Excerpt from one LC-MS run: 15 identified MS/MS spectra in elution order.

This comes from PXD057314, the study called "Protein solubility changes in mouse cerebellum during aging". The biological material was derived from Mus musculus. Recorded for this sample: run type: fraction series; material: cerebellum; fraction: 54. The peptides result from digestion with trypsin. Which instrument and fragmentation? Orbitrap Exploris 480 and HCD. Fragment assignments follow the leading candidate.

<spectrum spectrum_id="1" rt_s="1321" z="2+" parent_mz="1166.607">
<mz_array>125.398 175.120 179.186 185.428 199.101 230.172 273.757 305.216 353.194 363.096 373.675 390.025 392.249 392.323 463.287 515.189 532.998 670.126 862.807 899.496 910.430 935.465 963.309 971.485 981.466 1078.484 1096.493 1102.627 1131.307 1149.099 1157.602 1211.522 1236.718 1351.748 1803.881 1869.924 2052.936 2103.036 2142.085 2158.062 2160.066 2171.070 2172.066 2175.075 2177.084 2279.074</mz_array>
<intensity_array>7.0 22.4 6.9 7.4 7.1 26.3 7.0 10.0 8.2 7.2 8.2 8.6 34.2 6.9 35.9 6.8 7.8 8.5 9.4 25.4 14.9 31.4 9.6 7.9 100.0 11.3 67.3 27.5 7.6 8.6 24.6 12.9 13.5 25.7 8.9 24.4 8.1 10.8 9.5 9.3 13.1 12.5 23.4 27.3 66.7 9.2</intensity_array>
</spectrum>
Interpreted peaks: 175.120 is y1 +R; 910.430 is y9; 981.466 is y10 +A; 1096.493 is y11 +D; 1211.522 is y12 +D; 1869.924 is y15 +PK[+304.2071]E; 935.465 is y15^2+; 392.249 is b1 +[+304.2071]-S; 463.287 is b2 +A; 1236.718 is b6; 1351.748 is b7 +D; 1078.484 is y11-H2O; 1157.602 is prec-H2O^2+; 305.216 is tag ion
Likeliest peptide: [+304.2071]-SAPK[+304.2071]EDDASASTSQSSR
Probability correct: 90%
Other candidates: n/a

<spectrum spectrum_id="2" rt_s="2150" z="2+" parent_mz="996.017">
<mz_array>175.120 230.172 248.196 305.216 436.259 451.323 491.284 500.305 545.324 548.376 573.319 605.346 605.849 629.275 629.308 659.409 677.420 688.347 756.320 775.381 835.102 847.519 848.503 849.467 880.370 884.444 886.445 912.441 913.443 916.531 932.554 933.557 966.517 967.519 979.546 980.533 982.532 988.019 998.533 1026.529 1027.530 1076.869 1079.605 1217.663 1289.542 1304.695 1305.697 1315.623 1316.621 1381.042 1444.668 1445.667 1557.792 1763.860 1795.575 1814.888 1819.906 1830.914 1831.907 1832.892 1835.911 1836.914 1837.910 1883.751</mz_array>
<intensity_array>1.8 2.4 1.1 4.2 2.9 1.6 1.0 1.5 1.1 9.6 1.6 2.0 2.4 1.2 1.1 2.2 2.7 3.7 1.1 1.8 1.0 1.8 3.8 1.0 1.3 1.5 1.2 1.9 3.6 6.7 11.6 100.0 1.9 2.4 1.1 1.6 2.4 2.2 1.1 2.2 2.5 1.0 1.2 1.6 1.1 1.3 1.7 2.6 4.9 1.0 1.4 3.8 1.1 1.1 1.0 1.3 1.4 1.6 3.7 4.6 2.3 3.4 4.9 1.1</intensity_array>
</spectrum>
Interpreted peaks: 451.323 is y1 +K[+304.2071]; 548.376 is y2 +P; 677.420 is y3 +E; 966.517 is y6 +SSD; 1079.605 is y7 +L; 436.259 is b1 +[+304.2071]-M; 573.319 is b2 +H; 688.347 is b3 +D; 775.381 is b4 +S; 912.441 is b5 +H; 659.409 is y3-H2O; 545.324 is a2; 884.444 is a5; 305.216 is tag ion
Likeliest peptide: [+304.2071]-MHDSHLSSDEPK[+304.2071]
Probability correct: 90%
Other candidates: n/a

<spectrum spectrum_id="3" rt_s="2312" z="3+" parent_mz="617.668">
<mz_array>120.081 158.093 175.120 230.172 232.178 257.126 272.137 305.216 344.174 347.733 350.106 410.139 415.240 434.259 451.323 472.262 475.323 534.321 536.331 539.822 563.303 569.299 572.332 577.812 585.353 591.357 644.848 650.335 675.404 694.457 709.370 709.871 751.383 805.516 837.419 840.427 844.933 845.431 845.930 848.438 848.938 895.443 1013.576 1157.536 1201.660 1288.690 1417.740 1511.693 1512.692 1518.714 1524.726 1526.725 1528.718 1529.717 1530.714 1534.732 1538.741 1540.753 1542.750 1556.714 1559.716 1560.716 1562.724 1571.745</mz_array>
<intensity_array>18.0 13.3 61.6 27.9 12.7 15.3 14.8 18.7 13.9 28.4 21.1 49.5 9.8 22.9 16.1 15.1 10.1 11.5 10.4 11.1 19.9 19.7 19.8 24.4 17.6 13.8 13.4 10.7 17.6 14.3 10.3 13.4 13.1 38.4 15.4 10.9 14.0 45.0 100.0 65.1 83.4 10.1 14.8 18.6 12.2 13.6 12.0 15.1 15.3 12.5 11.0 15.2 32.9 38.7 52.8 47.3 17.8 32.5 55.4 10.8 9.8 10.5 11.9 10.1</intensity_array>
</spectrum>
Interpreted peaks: 175.120 is y1 +R; 694.457 is y3 +K[+304.2071]S; 347.733 is y3^2+; 1013.576 is y6 +GFD; 1201.660 is y8 +TS; 1288.690 is y9 +S; 644.848 is y9^2+; 1417.740 is y10 +E; 709.370 is y10^2+; 434.259 is b1 +[+304.2071]-E; 563.303 is b2 +E; 650.335 is b3 +S; 751.383 is b4 +T; 895.443 is b6 +SG; 1157.536 is b8 +FD; 158.093 is y1-NH3; 120.081 is F immonium; 305.216 is tag ion; 709.871 is y10^2+ isotope
Likeliest peptide: [+304.2071]-EESTSGFDK[+304.2071]SR
Probability correct: 99%
Other candidates: n/a

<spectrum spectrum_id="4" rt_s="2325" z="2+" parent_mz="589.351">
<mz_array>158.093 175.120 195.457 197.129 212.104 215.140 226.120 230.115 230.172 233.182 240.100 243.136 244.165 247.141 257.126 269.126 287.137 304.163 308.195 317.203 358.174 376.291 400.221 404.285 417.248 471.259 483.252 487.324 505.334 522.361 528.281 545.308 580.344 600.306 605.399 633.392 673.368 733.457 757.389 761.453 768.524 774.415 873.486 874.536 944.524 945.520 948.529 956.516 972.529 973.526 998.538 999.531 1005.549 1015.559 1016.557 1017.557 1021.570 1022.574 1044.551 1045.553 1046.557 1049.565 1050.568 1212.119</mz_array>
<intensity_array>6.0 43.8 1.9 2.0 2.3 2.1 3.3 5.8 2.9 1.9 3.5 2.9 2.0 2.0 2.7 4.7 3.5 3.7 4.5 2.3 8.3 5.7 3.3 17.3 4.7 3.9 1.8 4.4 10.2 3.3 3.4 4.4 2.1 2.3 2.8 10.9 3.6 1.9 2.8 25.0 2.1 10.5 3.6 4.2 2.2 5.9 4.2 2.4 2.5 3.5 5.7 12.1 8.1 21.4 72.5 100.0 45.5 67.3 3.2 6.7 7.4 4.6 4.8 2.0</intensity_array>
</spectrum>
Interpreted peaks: 175.120 is y1 +R; 304.163 is y2 +E; 417.248 is y3 +L; 545.308 is y4 +Q; 673.368 is y5 +Q; 774.415 is y6 +T; 404.285 is b1 +[+304.2071]-V; 505.334 is b2 +T; 633.392 is b3 +Q; 761.453 is b4 +Q; 874.536 is b5 +L; 158.093 is y1-NH3; 287.137 is y2-NH3; 400.221 is y3-NH3; 528.281 is y4-NH3; 757.389 is y6-NH3; 487.324 is b2-H2O; 376.291 is a1; 605.399 is a3; 733.457 is a4; 580.344 is prec-H2O^2+; 358.174 is internal TQQ; 471.259 is internal TQQL
Likeliest peptide: [+304.2071]-VTQQLER
Probability correct: 99%
Other candidates: n/a

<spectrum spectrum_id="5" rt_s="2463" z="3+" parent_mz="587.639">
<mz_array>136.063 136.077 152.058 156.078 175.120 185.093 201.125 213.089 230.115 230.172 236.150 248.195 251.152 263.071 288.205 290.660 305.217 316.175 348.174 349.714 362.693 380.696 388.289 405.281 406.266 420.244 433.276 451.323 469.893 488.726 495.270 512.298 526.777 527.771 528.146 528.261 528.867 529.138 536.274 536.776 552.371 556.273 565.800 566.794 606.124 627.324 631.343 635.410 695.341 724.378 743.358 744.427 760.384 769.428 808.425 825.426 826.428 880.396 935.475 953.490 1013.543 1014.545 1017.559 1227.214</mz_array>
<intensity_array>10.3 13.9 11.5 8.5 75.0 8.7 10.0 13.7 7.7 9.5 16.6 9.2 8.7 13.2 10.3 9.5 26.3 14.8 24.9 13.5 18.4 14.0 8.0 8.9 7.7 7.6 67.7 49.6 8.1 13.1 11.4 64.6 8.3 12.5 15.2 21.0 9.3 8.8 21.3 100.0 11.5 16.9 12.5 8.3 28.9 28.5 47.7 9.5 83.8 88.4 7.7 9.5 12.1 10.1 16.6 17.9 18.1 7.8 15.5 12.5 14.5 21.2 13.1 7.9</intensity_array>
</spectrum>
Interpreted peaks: 175.120 is y1 +R; 288.205 is y2 +L; 512.298 is y4 +SH; 627.324 is y5 +D; 724.378 is y6 +P; 362.693 is y6^2+; 825.426 is y7 +T; 953.490 is y8 +Q; 433.276 is b1 +[+304.2071]-Q; 695.341 is b3 +M[+15.9949]D; 808.425 is b4 +L; 495.270 is y4-NH3; 935.475 is y8-H2O; 631.343 is b3-CH4SO; 744.427 is b4-CH4SO; 405.281 is a1; 305.217 is tag ion; 826.428 is y7 isotope
Likeliest peptide: [+304.2071]-QM[+15.9949]DLQTPDSHLR
Probability correct: 99%
Other candidates: n/a

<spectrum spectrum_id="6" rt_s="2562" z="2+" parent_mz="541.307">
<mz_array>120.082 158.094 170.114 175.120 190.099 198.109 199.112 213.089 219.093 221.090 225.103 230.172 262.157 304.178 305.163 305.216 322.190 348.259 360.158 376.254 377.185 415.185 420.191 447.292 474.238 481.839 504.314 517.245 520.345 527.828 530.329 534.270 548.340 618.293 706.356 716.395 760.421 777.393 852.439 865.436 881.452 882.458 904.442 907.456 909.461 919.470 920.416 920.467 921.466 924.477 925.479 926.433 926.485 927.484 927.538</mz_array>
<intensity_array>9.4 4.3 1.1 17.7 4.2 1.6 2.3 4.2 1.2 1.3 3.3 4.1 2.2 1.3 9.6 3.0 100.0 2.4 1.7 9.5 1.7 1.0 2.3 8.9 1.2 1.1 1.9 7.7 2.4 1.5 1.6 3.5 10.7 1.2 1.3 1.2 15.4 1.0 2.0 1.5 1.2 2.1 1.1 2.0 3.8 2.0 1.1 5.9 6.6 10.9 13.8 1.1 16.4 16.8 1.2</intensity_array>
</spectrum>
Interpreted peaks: 175.120 is y1 +R; 322.190 is y2 +F; 534.270 is y4 +PD; 706.356 is y6 +AT; 376.254 is b1 +[+304.2071]-A; 447.292 is b2 +A; 548.340 is b3 +T; 760.421 is b5 +PD; 158.094 is y1-NH3; 304.178 is y2-H2O; 305.163 is y2-NH3; 420.191 is y3-NH3; 517.245 is y4-NH3; 618.293 is y5-NH3; 530.329 is b3-H2O; 348.259 is a1; 520.345 is a3; 213.089 is internal PD; 360.158 is internal PDF; 120.082 is F immonium; 305.216 is tag ion
Likeliest peptide: [+304.2071]-AATPDFR
Probability correct: 98%
Other candidates: n/a

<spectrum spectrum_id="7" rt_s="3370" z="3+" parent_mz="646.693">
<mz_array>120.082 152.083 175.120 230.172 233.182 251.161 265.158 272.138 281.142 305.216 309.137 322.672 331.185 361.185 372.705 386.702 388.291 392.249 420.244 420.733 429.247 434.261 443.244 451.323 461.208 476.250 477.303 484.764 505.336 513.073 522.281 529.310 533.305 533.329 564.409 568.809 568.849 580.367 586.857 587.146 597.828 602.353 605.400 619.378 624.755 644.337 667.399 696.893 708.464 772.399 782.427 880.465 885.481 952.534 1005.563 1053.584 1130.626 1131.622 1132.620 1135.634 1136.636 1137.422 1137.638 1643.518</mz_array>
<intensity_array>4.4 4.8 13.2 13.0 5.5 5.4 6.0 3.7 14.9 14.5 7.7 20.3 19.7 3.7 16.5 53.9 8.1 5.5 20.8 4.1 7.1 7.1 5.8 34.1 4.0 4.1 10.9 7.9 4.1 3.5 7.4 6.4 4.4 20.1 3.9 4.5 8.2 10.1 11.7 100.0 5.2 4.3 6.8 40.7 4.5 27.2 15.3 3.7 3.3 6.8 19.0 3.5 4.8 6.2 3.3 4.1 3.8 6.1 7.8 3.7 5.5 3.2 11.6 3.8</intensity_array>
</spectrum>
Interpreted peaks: 451.323 is y1 +K[+304.2071]; 580.367 is y2 +E; 667.399 is y3 +S; 782.427 is y4 +D; 952.534 is y6 +GL; 1053.584 is y7 +T; 392.249 is b1 +[+304.2071]-S; 529.310 is b2 +H; 265.158 is b2^2+; 644.337 is b3 +D; 322.672 is b3^2+; 772.399 is b4 +Q; 386.702 is b4^2+; 885.481 is b5 +L; 443.244 is b5^2+; 522.281 is b7^2+ +TG; 484.764 is b6-H2O^2+; 305.216 is tag ion
Likeliest peptide: [+304.2071]-SHDQLTGLDSEK[+304.2071]
Probability correct: 99%
Other candidates: n/a

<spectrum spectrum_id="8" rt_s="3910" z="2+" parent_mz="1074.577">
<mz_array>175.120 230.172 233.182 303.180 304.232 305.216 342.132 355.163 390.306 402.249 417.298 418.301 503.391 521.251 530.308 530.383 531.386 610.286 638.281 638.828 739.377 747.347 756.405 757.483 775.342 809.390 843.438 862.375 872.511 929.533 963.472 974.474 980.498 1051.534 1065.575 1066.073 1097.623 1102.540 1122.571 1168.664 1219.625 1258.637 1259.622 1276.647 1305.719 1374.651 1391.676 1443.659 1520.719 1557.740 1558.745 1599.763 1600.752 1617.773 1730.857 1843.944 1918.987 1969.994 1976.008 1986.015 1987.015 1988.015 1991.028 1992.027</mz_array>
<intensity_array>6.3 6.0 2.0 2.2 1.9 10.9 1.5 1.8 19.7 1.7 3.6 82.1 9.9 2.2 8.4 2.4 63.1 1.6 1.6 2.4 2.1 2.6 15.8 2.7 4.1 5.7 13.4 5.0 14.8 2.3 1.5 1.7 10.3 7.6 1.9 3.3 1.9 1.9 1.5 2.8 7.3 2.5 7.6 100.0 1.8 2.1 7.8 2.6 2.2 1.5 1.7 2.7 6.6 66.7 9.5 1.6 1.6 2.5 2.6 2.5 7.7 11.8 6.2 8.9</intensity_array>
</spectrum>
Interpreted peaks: 175.120 is y1 +R; 303.180 is y2 +Q; 402.249 is y3 +V; 530.308 is y4 +Q; 756.405 is y6 +PE; 843.438 is y7 +S; 980.498 is y8 +H; 1051.534 is y9 +A; 1122.571 is y10 +A; 1219.625 is y11 +P; 1276.647 is y12 +G; 638.828 is y12^2+; 1391.676 is y13 +D; 1520.719 is y14 +E; 1617.773 is y15 +P; 809.390 is y15^2+; 1730.857 is y16 +I; 418.301 is b1 +[+304.2071]-L; 531.386 is b2 +I; 757.483 is b4 +PE; 872.511 is b5 +D; 929.533 is b6 +G; 1097.623 is b8 +PA; 1168.664 is b9 +A; 1305.719 is b10 +H; 739.377 is y6-NH3; 963.472 is y8-NH3; 1258.637 is y12-H2O; 1259.622 is y12-NH3; 1374.651 is y13-NH3; 1599.763 is y15-H2O; 1600.752 is y15-NH3; 390.306 is a1; 503.391 is a2; 1065.575 is prec-H2O^2+; 1066.073 is prec-NH3^2+; 342.132 is internal PED; 355.163 is internal PEQ; 305.216 is tag ion
Likeliest peptide: [+304.2071]-LIPEDGPAAHSPEQVQR
Probability correct: 99%
Other candidates: n/a

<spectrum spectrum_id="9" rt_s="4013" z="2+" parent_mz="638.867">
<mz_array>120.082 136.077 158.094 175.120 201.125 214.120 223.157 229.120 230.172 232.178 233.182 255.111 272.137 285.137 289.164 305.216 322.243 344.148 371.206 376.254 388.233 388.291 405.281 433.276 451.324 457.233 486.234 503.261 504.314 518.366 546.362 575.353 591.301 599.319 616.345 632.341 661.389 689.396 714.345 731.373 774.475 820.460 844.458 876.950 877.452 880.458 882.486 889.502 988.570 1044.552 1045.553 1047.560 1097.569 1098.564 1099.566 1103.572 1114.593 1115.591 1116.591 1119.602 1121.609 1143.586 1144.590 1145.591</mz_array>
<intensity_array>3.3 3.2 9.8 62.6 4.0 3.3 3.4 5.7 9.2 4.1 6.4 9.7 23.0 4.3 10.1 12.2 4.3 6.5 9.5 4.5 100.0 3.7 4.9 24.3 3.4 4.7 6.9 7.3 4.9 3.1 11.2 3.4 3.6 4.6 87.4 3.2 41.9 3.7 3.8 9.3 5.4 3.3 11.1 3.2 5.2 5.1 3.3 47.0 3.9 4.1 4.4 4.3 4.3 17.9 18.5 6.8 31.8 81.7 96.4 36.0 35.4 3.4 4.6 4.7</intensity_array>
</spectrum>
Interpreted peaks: 175.120 is y1 +R; 289.164 is y2 +N; 388.233 is y3 +V; 503.261 is y4 +D; 616.345 is y5 +L; 731.373 is y6 +D; 844.458 is y7 +I; 433.276 is b1 +[+304.2071]-Q; 546.362 is b2 +I; 661.389 is b3 +D; 774.475 is b4 +L; 889.502 is b5 +D; 988.570 is b6 +V; 158.094 is y1-NH3; 272.137 is y2-NH3; 371.206 is y3-NH3; 486.234 is y4-NH3; 599.319 is y5-NH3; 714.345 is y6-NH3; 405.281 is a1; 518.366 is a2; 201.125 is internal ID-CO; 214.120 is internal VN; 229.120 is internal ID; 344.148 is internal DLD; 457.233 is internal IDLD; 305.216 is tag ion
Likeliest peptide: [+304.2071]-QIDLDVNR
Probability correct: 99%
Other candidates: n/a

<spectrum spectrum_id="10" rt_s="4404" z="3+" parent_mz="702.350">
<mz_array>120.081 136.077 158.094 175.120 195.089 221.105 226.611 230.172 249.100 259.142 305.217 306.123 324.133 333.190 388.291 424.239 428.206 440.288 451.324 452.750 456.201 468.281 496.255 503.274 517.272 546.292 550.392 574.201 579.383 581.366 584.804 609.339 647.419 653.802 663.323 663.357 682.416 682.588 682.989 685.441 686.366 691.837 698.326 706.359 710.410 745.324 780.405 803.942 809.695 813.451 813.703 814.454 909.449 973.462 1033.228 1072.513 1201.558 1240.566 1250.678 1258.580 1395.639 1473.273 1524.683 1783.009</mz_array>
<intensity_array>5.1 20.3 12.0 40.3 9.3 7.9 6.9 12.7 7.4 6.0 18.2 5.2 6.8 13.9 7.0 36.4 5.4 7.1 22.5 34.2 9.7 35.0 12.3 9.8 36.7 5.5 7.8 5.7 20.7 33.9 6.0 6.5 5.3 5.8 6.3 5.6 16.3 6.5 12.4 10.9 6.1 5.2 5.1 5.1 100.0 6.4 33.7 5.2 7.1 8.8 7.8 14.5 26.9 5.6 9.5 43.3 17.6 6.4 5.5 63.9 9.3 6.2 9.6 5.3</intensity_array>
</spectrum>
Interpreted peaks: 175.120 is y1 +R; 333.190 is y3 +GT; 496.255 is y4 +Y; 609.339 is y5 +L; 780.405 is y7 +GN; 909.449 is y8 +E; 1072.513 is y9 +Y; 1201.558 is y10 +E; 1258.580 is y11 +G; 1395.639 is y12 +H; 698.326 is y12^2+; 1524.683 is y13 +E; 468.281 is b1 +[+304.2071]-Y; 581.366 is b2 +L; 710.410 is b3 +E; 424.239 is b4^2+ +H; 452.750 is b5^2+ +G; 517.272 is b6^2+ +E; 663.323 is b8^2+ +YE; 691.837 is b9^2+ +G; 158.094 is y1-NH3; 259.142 is y2-NH3; 706.359 is y6-NH3; 1240.566 is y11-H2O; 440.288 is a1; 682.416 is a3; 195.089 is internal HG; 306.123 is internal EHG-H2O; 324.133 is internal EHG; 136.077 is Y immonium; 305.217 is tag ion
Likeliest peptide: [+304.2071]-YLEHGEYEGNLYGTR
Probability correct: 99%
Other candidates: n/a

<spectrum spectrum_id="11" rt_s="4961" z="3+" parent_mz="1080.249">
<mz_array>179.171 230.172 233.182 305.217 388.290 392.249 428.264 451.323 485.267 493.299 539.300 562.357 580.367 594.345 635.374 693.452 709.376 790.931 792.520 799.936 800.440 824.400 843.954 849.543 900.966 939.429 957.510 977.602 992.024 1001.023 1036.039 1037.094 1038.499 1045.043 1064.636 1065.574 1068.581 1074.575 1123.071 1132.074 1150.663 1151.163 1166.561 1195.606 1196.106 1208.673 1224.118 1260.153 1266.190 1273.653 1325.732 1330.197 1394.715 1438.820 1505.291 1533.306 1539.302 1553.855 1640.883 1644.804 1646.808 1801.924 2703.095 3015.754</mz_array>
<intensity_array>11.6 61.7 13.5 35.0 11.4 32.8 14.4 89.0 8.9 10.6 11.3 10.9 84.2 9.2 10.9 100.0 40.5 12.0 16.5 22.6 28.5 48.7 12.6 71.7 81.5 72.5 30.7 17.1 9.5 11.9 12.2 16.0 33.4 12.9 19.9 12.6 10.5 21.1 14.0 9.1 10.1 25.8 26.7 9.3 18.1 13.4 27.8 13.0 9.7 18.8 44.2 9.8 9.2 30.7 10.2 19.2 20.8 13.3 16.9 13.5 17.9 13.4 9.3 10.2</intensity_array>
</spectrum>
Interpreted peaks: 451.323 is y1 +K[+304.2071]; 580.367 is y2 +E; 693.452 is y3 +I; 792.520 is y4 +V; 849.543 is y5 +G; 977.602 is y6 +Q; 1064.636 is y7 +S; 1325.732 is y10 +SSS; 1438.820 is y11 +I; 1553.855 is y12 +D; 1640.883 is y13 +S; 1037.094 is y14^2+ +K[+304.2071]; 1150.663 is y16^2+ +VQ; 392.249 is b1 +[+304.2071]-S; 493.299 is b2 +T; 594.345 is b3 +T; 709.376 is b4 +D; 824.400 is b5 +D; 939.429 is b6 +D; 1038.499 is b7 +V; 1166.561 is b8 +Q; 799.936 is b9^2+ +K[+304.2071]; 900.966 is b11^2+ +SD; 957.510 is b12^2+ +I; 1001.023 is b13^2+ +S; 1195.606 is b17^2+; 1224.118 is b18^2+ +G; 1273.653 is b19^2+ +V; 1330.197 is b20^2+ +I; 1394.715 is b21^2+ +E; 562.357 is y2-H2O; 790.931 is b9-H2O^2+; 992.024 is b13-H2O^2+; 1123.071 is b16-NH3^2+; 1074.575 is prec-NH3^3+; 635.374 is internal K[+304.2071]SD; 305.217 is tag ion; 800.440 is b9^2+ isotope; 1151.163 is y16^2+ isotope; 1196.106 is b17^2+ isotope
Likeliest peptide: [+304.2071]-STTDDDVQK[+304.2071]SDISSSSQGVIEK[+304.2071]
Probability correct: 99%
Other candidates: n/a

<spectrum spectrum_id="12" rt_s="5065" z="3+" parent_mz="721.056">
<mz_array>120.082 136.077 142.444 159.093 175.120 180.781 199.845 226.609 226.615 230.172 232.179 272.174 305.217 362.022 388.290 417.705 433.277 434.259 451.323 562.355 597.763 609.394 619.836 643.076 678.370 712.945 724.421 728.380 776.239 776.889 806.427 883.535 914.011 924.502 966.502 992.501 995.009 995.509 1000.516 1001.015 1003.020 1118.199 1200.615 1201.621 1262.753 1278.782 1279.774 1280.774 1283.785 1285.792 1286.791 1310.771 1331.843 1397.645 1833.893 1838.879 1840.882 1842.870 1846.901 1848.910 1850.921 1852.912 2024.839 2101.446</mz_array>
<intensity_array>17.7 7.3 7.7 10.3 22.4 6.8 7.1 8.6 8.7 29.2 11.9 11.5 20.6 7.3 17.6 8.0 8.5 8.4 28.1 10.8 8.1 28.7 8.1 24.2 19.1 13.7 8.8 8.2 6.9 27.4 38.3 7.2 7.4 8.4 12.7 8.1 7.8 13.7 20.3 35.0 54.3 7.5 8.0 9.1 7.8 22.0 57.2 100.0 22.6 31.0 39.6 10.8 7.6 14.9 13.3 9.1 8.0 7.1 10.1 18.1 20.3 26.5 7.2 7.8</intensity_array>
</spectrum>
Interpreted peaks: 451.323 is y1 +K[+304.2071]; 609.394 is y3 +AS; 724.421 is y4 +D; 924.502 is y6 +AE; 678.370 is y9^2+ +FQR; 562.355 is b3 +[+304.2071]-GLS; 806.427 is b5 +ED; 776.889 is b11^2+; 120.082 is F immonium; 305.217 is tag ion
Likeliest peptide: [+304.2071]-GLSEDFQRAEDASK[+304.2071]
Probability correct: 90%
Other candidates: n/a

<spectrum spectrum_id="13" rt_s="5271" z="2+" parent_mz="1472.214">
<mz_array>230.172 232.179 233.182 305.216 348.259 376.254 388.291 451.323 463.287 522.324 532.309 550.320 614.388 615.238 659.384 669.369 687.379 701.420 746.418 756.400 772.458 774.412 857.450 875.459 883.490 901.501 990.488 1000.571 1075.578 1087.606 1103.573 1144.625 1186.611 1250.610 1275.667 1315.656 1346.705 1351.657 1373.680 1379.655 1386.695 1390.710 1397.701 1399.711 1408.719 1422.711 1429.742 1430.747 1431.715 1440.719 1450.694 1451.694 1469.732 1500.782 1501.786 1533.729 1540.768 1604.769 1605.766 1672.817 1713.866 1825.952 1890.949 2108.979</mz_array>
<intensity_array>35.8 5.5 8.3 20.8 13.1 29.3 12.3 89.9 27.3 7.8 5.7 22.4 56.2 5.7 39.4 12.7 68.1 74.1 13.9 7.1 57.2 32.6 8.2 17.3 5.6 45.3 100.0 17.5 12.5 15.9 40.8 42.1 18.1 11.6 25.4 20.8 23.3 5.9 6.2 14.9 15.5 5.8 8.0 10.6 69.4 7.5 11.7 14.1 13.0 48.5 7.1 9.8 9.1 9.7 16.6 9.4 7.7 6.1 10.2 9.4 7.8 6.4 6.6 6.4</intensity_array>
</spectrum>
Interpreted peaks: 451.323 is y1 +K[+304.2071]; 614.388 is y2 +Y; 701.420 is y3 +S; 772.458 is y4 +A; 901.501 is y5 +E; 1000.571 is y6 +V; 1087.606 is y7 +S; 1144.625 is y8 +G; 1275.667 is y9 +M; 1346.705 is y10 +A; 376.254 is b1 +[+304.2071]-A; 463.287 is b2 +S; 550.320 is b3 +S; 687.379 is b4 +H; 774.412 is b5 +S; 875.459 is b6 +T; 990.488 is b7 +D; 1103.573 is b8 +L; 1250.610 is b9 +M[+15.9949]; 1379.655 is b10 +E; 1450.694 is b11 +A; 883.490 is y5-H2O; 1429.742 is y11-CH4SO; 1500.782 is y12-CH4SO; 532.309 is b3-H2O; 669.369 is b4-H2O; 756.400 is b5-H2O; 857.450 is b6-H2O; 1186.611 is b9-CH4SO; 1315.656 is b10-CH4SO; 1386.695 is b11-CH4SO; 1533.729 is b12-CH4SO; 1604.769 is b13-CH4SO; 348.259 is a1; 522.324 is a3; 659.384 is a4; 746.418 is a5; 1075.578 is a8; 1351.657 is a10; 305.216 is tag ion; 1430.747 is y11-CH4SO isotope; 1451.694 is b11 isotope; 1501.786 is y12-CH4SO isotope; 1605.766 is b13-CH4SO isotope
Likeliest peptide: [+304.2071]-ASSHSTDLM[+15.9949]EAM[+15.9949]AMGSVEASYK[+304.2071]
Probability correct: 99%
Other candidates: n/a

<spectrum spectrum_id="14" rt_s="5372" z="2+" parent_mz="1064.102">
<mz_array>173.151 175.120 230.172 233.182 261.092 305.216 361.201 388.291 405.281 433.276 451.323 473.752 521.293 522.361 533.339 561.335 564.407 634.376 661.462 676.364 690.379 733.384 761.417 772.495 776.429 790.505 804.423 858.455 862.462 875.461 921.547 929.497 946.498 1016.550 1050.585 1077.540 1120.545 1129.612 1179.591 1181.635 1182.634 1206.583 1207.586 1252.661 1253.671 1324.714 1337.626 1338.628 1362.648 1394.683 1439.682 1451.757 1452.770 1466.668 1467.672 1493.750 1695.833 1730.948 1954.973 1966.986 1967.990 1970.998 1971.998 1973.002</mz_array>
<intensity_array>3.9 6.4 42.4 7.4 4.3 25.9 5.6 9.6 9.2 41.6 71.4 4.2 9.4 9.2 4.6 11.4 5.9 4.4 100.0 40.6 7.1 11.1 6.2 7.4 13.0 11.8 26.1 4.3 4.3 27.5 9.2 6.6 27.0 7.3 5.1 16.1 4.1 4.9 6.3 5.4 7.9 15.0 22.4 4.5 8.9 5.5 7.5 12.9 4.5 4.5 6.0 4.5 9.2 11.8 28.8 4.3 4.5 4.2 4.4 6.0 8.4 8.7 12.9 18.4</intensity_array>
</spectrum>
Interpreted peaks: 451.323 is y1 +K[+304.2071]; 522.361 is y2 +A; 521.293 is b2 +[+304.2071]-SE; 634.376 is b3 +L; 1179.591 is b9; 305.216 is tag ion
Likeliest peptide: [+304.2071]-SELGASSENVDVIAK[+304.2071]
Probability correct: 90%
Other candidates: n/a

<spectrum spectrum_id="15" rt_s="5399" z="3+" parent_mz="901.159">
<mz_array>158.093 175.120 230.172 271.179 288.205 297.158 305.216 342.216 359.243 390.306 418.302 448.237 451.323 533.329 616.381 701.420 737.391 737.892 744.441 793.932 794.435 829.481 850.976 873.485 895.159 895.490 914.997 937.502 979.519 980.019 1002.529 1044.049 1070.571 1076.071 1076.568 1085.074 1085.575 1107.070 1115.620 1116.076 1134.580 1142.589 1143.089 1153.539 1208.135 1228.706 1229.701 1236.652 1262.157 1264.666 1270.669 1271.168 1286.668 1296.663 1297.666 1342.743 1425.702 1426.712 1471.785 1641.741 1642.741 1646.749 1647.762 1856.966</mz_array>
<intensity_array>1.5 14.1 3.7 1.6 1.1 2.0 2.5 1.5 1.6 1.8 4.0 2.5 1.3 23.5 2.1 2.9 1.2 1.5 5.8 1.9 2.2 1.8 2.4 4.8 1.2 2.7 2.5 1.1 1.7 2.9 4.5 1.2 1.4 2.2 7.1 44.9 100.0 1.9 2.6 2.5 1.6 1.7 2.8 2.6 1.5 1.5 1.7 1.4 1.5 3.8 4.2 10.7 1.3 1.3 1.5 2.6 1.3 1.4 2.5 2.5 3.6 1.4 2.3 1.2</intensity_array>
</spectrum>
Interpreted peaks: 175.120 is y1 +R; 288.205 is y2 +L; 359.243 is y3 +A; 616.381 is y6 +GSI; 744.441 is y7 +Q; 873.485 is y8 +E; 1002.529 is y9 +E; 1115.620 is y10 +L; 1228.706 is y11 +L; 1342.743 is y12 +N; 1471.785 is y13 +E; 1085.074 is y20^2+; 1142.589 is y21^2+ +D; 418.302 is b1 +[+304.2071]-L; 533.329 is b2 +D; 701.420 is b4 +PA; 829.481 is b5 +Q; 737.391 is b11^2+; 793.932 is b12^2+ +L; 914.997 is b14^2+ +LE; 979.519 is b15^2+ +E; 158.093 is y1-NH3; 271.179 is y2-NH3; 342.216 is y3-NH3; 1076.071 is y20-H2O^2+; 1076.568 is y20-NH3^2+; 1107.070 is b18-NH3^2+; 390.306 is a1; 895.159 is prec-H2O^3+; 895.490 is prec-NH3^3+; 297.158 is internal PAQ; 305.216 is tag ion; 737.892 is b11^2+ isotope; 794.435 is b12^2+ isotope; 980.019 is b15^2+ isotope; 1085.575 is y20^2+ isotope; 1143.089 is y21^2+ isotope; 1229.701 is y11 isotope
Likeliest peptide: [+304.2071]-LDPAQSASRENLLEEQGSIALR
Probability correct: 99%
Other candidates: n/a